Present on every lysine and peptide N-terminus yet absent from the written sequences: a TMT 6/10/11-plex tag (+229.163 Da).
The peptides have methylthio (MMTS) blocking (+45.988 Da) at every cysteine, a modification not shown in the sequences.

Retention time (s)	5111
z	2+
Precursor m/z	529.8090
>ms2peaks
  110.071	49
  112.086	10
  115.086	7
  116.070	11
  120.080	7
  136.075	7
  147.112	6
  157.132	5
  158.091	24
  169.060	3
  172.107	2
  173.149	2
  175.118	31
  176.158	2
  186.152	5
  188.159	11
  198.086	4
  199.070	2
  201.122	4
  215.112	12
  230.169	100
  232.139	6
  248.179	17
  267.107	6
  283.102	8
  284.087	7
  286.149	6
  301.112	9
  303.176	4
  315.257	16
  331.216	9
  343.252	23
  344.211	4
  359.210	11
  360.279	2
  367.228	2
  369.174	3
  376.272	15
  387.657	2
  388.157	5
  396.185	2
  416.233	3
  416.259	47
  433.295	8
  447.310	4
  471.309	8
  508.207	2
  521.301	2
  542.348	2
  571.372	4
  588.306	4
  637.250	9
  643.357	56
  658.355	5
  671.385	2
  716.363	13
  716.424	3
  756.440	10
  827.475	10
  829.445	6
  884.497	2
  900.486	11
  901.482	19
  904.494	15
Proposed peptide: IQGDLAGR - almost certain
Mods: only the fixed ones; Molecular formula: C42[13C]4H80N13[15N]O14; Precursor mass error: -4.6 ppm; Observed mass: 1057.603 Da; Residues whose order the peaks leave open: G3-D4
Interpreted peaks: y1 +R (175.118) | y2 +G (232.139) | y3 +A (303.176) | y4 +L (416.259) | y6 +GD (588.306) | y7 +Q (716.363) | b1 +I (343.252) | b2 +Q (471.309) | b4 +GD (643.357) | b5 +L (756.440) | b6 +A (827.475) | b7 +G (884.497) | y1-NH3 (158.091) | y2-NH3 (215.112) | y3-NH3 (286.149) | a1 (315.257) | int. QGD (301.112) | Imm-R-NH3 (112.086) | whole tag (230.169)

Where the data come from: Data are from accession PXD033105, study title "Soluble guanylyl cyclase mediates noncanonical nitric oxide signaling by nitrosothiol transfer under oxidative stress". The study covers Mus musculus and Rattus norvegicus. The study asks how soluble guanylyl cyclase (GC1) alpha subunit transfers nitrosothiols to other proteins (transnitrosation) under oxidative stress, including to oxidized thioredoxin 1 and RhoA. Cysteine S-nitrosation targets were identified by TMT-labelled quantitative proteomics with biotin-switch enrichment of modified peptides. Peptides were generated by digestion with trypsin. Spectra from Q Exactive HF.